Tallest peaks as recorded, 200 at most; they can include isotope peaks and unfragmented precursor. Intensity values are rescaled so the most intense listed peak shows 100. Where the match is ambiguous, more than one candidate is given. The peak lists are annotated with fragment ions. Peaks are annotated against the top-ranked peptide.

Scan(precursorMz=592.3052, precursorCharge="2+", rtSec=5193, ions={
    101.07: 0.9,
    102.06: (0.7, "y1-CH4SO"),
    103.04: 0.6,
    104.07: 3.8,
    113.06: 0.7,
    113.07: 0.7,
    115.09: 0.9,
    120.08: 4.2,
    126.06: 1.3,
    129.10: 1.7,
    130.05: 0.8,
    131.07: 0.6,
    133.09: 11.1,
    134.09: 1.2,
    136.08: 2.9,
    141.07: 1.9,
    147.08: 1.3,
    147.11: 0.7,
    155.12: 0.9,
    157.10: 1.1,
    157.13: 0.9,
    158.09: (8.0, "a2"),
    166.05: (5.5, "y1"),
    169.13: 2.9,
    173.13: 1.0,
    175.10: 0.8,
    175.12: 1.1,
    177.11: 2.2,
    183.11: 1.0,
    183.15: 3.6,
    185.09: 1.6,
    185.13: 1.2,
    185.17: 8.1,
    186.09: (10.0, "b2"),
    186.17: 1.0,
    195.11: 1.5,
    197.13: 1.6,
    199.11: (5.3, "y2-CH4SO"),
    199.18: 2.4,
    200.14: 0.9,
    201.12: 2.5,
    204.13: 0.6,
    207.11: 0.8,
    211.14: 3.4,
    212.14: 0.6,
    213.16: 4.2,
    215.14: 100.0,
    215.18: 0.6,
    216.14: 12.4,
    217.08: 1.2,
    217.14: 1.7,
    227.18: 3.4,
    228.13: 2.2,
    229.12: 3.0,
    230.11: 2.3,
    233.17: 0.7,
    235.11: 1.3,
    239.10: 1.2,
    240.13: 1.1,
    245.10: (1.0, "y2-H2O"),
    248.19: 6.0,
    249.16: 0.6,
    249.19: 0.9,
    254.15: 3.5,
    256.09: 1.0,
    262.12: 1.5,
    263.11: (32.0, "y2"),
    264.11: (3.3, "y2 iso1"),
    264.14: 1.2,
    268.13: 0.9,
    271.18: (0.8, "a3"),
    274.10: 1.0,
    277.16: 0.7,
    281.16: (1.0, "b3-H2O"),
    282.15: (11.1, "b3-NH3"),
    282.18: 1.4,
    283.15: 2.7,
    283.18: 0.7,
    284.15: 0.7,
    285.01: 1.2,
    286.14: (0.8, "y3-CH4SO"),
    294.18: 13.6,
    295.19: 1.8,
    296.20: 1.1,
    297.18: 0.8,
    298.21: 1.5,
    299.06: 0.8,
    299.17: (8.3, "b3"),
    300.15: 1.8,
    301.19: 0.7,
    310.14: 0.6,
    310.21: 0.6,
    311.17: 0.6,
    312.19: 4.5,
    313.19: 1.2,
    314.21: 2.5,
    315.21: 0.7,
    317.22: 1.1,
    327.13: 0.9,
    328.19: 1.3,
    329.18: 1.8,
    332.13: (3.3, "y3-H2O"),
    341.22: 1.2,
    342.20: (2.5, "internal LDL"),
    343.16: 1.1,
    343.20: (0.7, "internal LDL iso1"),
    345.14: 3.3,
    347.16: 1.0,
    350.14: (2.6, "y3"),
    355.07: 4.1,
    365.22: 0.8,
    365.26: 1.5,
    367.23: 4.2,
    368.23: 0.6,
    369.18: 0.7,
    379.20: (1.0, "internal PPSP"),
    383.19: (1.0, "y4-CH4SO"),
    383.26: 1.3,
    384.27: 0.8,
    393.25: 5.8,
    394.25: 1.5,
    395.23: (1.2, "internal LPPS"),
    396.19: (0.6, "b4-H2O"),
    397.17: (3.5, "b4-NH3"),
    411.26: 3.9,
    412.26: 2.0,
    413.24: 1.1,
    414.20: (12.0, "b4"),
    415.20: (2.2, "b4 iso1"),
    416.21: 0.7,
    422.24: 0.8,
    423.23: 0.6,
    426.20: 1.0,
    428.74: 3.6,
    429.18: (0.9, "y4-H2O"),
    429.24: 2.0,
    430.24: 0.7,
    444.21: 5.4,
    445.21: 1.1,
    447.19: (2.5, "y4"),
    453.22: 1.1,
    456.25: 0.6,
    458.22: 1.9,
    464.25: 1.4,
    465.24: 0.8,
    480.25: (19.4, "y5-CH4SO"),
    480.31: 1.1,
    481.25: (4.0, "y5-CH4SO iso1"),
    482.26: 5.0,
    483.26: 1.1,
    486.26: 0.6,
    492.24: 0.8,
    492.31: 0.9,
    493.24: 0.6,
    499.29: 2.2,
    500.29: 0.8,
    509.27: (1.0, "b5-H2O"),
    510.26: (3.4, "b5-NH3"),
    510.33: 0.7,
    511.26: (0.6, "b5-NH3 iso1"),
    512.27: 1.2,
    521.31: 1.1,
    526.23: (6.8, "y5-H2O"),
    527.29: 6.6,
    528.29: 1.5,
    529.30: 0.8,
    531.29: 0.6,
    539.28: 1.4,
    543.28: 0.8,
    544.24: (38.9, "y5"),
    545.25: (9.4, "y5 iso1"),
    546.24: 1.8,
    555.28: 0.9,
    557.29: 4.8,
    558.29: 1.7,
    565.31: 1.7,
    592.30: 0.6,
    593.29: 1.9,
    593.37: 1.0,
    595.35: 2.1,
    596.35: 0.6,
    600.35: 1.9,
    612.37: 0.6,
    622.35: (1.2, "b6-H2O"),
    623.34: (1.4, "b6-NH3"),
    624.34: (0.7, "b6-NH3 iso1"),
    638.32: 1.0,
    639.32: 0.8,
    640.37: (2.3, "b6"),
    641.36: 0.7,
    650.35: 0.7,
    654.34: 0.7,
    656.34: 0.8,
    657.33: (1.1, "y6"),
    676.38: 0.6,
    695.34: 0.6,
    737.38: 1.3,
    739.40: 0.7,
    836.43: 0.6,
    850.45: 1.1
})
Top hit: NALDLLPPSPM[+15.9949]
Chance of being right: 0.99
Mods: oxidation on M11 | Error: +0.3 ppm | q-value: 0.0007 | Neutral mass: 1182.596 Da | Specificity: one end was not made by the enzyme

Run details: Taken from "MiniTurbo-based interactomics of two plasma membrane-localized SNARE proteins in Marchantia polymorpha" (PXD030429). The sample was obtained from Marchantia polymorpha. The digest was prepared with trypsin. MS/MS on Q Exactive, fragmentation by HCD.